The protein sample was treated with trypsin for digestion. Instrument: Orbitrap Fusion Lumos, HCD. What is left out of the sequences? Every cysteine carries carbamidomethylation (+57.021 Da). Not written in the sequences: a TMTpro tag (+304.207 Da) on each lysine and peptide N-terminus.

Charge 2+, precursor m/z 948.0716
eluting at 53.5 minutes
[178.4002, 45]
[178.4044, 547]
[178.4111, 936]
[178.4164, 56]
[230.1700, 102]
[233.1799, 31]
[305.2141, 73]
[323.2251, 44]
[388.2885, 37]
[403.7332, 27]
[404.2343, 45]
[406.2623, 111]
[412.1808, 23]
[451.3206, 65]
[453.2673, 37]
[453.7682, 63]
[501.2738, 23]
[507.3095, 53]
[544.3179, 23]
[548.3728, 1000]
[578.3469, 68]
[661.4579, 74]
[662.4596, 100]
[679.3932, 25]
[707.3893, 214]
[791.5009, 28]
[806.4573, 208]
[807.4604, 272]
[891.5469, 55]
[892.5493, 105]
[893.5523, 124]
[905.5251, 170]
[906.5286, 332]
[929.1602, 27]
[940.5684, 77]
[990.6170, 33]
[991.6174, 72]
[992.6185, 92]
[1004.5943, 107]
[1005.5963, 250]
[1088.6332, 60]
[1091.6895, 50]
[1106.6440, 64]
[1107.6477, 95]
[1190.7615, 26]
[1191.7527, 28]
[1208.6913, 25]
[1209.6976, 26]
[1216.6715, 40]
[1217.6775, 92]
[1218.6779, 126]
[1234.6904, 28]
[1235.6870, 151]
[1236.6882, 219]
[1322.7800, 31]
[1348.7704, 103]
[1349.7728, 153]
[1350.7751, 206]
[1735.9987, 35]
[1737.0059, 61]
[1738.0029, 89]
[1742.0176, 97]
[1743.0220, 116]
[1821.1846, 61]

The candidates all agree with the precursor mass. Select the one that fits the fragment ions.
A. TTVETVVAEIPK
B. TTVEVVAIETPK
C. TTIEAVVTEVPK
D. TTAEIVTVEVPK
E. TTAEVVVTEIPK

The answer is E, TTAEVVVTEIPK.

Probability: 0.99
Fragment matches:
  451.32 y1+
  548.37 y2+
  661.46 y3+
  891.55 y5+
  990.62 y6+
  406.26 b1+
  507.31 b2+
  578.35 b3+
  707.39 b4+
  806.46 b5+
  905.53 b6+
  1004.59 b7+
  1234.69 b9+
  1216.67 b9-H2O+
  679.39 a4+
  305.21 tag ion